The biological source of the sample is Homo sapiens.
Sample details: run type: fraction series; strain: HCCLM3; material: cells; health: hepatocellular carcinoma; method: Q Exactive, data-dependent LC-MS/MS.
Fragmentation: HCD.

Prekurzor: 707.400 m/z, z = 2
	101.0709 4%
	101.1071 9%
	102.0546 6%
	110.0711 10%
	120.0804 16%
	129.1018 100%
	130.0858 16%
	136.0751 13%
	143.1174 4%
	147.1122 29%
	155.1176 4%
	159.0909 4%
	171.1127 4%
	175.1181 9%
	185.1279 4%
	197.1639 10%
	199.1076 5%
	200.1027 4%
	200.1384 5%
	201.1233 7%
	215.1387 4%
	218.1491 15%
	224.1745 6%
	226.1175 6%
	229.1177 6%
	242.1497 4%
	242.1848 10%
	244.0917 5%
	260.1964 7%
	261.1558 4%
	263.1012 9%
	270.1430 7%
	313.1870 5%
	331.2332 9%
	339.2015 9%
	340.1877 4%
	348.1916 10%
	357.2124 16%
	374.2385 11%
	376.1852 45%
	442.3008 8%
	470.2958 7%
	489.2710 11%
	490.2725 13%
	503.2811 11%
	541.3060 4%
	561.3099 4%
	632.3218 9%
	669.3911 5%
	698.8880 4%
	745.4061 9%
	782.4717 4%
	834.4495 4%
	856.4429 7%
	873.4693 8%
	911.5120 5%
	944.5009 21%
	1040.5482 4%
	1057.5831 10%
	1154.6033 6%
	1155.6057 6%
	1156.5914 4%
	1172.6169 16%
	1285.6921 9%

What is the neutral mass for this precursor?
A neutral mass of 1412.785 Da follows from (m/z − 1.00728) × 2.

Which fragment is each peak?
- 129.10: y1-H2O
- 147.11: y1
- 944.50: y8
- 1172.62: y10
- 357.21: b3
- 130.09: y1-NH3
- 374.24: y3
- 503.28: y4
- 1057.58: y9
- 242.18: b2
- 745.41: y6
- 632.32: y5
- 1285.69: y11
- 339.20: b3-H2O
- 101.11: a1
- 442.30: a4
- 873.47: y7
- 260.20: y2
- 201.12: LD-CO internal
- 470.30: b4
- 856.44: y7-NH3
- 1155.61: b10 M+1
- 1154.60: b10
- 224.17: b2-H2O
- 229.12: LD internal
- 102.05: E immonium
- 669.39: b6
- 244.09: EN internal
- 911.51: b8
- 313.19: IAQ internal
- 101.07: Q immonium
- 1040.55: b9
- 185.13: IA internal
- 782.47: b7
- 698.89: p-NH3^2+
- 242.15: QL internal
- 340.19: b3-NH3
- 200.10: AQ internal

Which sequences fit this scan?
* KLDIAQLEENLK: secure